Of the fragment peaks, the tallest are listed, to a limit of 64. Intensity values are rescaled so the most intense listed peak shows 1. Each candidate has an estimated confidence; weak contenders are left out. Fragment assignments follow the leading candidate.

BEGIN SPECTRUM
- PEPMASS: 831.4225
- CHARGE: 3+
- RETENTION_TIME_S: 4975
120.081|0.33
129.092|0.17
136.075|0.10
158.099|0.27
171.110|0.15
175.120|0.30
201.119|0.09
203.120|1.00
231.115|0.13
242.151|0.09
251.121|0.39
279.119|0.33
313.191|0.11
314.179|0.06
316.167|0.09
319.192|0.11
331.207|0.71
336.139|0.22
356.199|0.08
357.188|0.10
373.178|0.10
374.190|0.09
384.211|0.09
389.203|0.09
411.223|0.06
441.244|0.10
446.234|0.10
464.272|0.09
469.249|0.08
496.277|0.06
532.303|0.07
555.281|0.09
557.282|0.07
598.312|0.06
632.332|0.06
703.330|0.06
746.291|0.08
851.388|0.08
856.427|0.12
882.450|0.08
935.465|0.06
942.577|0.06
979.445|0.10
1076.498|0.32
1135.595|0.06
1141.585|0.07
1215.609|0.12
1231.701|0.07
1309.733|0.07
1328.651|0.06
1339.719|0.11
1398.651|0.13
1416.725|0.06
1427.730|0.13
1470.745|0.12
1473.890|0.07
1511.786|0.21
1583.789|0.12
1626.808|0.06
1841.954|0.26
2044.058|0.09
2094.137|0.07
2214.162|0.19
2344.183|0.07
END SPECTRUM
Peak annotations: 175.120 y1 +R; 331.207 y3 +GV; 446.234 y4 +D; 703.330 y7 +AGE; 979.445 y9 +EF; 1076.498 y10 +P; 1416.725 y13 +ALR; 1841.954 y17; 2044.058 y19 +SD; 2214.162 y21 +GL; 279.119 b2 +FM; 336.139 b3 +G; 314.179 y3-NH3; 1328.651 y12-NH3; 1470.745 y14-NH3; 1583.789 y15-NH3; 856.427 y16-NH3^2+; 251.121 a2; 242.151 internal LQ; 120.081 imm F
ID: FMGLSDLQIAALRPEFAGEDGVR
Certainty: 99%
Also possible: none
Molecular formula: C110H174N30O34S; Matched intensity: 44%; Taxon: Corynebacterium glutamicum; Neutral mass: 2491.246 Da

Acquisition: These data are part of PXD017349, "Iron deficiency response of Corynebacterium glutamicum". Sample origin: Corynebacterium glutamicum ATCC 13032. Sample details: strain: ATCC 13032; genotype: wild type; material: cells; medium: glucose minimal medium; time: late exponential phase; treatment: regular iron; dose: 36 µM iron. The sample was digested using trypsin. Recorded on TripleTOF 6600.